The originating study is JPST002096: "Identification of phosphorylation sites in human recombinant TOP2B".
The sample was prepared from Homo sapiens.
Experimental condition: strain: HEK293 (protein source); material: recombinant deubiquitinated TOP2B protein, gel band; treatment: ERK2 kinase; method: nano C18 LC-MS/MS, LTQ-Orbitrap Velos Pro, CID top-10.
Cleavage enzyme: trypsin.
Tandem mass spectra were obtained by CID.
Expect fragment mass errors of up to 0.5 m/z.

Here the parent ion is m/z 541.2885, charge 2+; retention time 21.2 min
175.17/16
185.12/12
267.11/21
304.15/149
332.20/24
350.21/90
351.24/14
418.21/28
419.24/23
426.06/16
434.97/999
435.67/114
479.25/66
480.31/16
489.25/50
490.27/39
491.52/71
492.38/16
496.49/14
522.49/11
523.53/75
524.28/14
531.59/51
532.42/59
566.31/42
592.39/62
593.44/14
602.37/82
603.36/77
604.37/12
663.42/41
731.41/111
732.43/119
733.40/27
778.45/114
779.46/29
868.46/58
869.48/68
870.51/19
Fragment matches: 175.17 is y1 +R; 304.15 is y2 +E; 419.24 is y3 +N(deam); 732.43 is y6 +ELA; 869.48 is y7 +H; 434.97 is y7²⁺; 350.21 is b3 +VIH; 479.25 is b4 +E; 592.39 is b5 +L; 663.42 is b6 +A; 778.45 is b7 +N(deam); 332.20 is b3-H2O; 532.42 is precursor-H2O²⁺; 351.24 is b3 iso1; 480.31 is b4 iso1; 593.44 is b5 iso1; 733.40 is y6 iso1; 779.46 is b7 iso1; 870.51 is y7 iso1
Sequence: VIHELAN(deam)ER
Confidence: 98%
Modified residues: deamidation on N7; Chemical formula: C46H76N14O16; Precursor error: +5.6 ppm; Backbone bonds with an ion: 7 of 8; Protein: DNA topoisomerase 2-beta (TOP2B, Q02880); Location: 309-317; Species: Homo sapiens; Observed mass: 1080.562 Da; Residues the ladder does not order: V1-I2